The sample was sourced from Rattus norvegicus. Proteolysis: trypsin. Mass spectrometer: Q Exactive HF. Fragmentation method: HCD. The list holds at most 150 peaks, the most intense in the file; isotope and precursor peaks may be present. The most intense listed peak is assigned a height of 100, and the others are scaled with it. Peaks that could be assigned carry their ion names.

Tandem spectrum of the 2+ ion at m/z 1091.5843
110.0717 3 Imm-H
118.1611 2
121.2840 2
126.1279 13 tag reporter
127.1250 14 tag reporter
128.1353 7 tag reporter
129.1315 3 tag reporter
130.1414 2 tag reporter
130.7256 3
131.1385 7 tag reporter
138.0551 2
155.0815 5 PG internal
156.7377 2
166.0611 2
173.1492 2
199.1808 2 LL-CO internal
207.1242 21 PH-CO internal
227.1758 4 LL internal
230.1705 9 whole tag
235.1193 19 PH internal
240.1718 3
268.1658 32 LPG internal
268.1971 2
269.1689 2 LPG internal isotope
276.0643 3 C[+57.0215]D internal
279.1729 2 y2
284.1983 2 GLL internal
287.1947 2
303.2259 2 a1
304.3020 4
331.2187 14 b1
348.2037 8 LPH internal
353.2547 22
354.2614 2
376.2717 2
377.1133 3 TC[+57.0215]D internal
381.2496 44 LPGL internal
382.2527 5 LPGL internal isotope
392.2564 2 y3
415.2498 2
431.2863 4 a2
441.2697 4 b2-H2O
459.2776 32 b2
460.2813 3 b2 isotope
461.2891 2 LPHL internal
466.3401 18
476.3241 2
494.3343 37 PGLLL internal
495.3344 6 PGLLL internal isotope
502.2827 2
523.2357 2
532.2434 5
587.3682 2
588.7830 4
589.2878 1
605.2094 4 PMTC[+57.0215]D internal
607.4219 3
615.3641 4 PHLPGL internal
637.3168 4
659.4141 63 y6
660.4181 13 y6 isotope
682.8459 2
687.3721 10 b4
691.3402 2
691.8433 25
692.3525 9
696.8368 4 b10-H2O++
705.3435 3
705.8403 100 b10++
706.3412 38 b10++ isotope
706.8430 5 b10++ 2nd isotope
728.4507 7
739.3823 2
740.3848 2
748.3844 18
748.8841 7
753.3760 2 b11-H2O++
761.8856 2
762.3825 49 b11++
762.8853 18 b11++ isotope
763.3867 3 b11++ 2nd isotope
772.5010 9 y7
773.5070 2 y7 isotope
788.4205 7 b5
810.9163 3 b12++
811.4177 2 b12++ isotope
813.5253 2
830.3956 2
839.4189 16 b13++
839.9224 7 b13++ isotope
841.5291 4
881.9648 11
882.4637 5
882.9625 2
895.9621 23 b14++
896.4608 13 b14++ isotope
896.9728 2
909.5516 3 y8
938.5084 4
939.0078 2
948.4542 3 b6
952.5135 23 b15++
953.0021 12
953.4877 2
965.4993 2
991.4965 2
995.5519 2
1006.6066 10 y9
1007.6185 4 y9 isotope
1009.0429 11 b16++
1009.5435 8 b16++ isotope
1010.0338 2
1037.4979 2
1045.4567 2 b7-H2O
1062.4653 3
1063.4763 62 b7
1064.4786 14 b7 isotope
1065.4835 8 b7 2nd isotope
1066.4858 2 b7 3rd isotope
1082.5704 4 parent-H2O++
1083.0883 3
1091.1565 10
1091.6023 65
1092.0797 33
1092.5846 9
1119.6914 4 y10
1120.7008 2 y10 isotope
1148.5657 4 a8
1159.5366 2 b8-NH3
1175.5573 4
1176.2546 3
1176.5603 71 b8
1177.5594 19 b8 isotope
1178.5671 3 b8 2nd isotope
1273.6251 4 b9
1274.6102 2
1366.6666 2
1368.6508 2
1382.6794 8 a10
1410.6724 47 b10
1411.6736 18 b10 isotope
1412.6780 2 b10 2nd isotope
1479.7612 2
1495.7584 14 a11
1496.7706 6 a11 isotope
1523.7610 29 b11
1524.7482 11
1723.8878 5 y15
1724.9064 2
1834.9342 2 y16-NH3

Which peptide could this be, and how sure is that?
[+229.1629]-TQPMTC[+57.0215]DLPHLPGLLLF
ID confidence: very strong

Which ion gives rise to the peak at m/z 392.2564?
Peak at m/z 392.2564, assigned y3: the last 3 residues (LLF), charge 1+.